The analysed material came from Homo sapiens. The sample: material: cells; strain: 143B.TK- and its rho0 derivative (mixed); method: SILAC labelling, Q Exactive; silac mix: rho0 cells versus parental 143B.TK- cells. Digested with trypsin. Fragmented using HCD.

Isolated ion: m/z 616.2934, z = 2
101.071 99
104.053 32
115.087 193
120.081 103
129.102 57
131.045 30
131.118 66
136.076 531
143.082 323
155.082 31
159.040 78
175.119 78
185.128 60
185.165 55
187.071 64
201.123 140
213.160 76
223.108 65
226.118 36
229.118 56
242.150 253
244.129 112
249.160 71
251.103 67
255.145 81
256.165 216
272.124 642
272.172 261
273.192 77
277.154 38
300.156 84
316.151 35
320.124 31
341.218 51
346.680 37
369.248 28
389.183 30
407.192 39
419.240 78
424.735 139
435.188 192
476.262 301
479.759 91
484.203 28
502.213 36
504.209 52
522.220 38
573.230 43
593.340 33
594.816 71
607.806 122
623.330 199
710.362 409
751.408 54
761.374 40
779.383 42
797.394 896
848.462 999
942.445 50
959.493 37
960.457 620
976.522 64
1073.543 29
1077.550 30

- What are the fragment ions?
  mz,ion
120.081,immonium F
131.045,a1
136.076,immonium Y
159.040,b1
175.119,y1
223.108,internal YS-CO
244.129,a2
249.160,internal IY-CO
251.103,internal YS
255.145,y2-NH3
272.124,b2
272.172,y2
277.154,internal IY
346.680,y6-H2O^2+
407.192,a3
419.240,y3
435.188,b3
476.262,y4
504.209,b4-H2O
522.220,b4
623.330,y5
710.362,y6
779.383,y7-H2O
797.394,y7
942.445,y8-H2O
960.457,y8
1073.543,y9

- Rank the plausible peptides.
  [Carbamyl]-DIYSSFGFPR (99%)

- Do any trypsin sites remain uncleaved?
  It has none.

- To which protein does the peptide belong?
  Interstitial collagenase (MMP1, P03956), residues 363 to 372.